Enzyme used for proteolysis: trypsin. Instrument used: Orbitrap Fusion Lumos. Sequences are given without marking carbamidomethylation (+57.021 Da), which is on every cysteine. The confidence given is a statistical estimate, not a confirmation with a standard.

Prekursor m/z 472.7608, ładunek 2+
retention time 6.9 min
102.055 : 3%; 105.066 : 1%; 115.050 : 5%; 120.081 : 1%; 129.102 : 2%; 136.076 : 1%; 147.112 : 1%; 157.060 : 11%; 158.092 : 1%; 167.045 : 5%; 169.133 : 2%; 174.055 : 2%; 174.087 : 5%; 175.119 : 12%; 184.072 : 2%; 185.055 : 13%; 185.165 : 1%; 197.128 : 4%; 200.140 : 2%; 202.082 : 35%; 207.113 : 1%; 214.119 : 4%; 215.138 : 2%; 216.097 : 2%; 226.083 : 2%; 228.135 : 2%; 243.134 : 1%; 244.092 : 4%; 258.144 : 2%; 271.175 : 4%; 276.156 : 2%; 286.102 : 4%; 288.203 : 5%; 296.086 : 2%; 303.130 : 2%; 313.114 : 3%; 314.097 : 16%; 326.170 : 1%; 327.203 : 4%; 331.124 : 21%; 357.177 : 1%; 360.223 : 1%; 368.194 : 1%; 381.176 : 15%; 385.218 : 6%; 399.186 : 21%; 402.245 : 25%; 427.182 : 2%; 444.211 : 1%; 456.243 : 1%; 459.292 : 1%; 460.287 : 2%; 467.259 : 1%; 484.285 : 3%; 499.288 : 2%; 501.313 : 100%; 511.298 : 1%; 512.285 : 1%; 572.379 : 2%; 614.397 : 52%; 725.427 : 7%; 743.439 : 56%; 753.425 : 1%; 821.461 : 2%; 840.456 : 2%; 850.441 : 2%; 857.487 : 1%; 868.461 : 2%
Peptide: SNEIVNIR, probability 99%
Molecular formula: C39H69N13O14 | Calculated monoisotopic mass: 943.5087 Da | Precursor error: -1.7 ppm | Share of listed intensity explained: 79% | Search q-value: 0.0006 | Measured neutral mass: 943.507 Da | Residues whose order the peaks leave open: none
Annotation:
  102.055 immonium E
  158.092 y1-17
  174.087 a2
  175.119 y1
  184.072 b2-18
  185.055 b2-17
  200.140 int. NI-28
  202.082 b2
  214.119 int. VN
  215.138 int. EI-28
  216.097 int. NE-28
  226.083 int. NE-18
  228.135 int. NI
  243.134 int. EI
  244.092 int. NE
  271.175 y2-17
  288.203 y2
  303.130 a3
  313.114 b3-18
  314.097 b3-17
  327.203 int. IVN
  331.124 b3
  357.177 int. NEI
  385.218 y3-17
  402.245 y3
  427.182 b4-17
  444.211 b4
  456.243 int. NEIV
  484.285 y4-17
  501.313 y4
  614.397 y5
  725.427 y6-18
  743.439 y6
  840.456 y7-17
  857.487 y7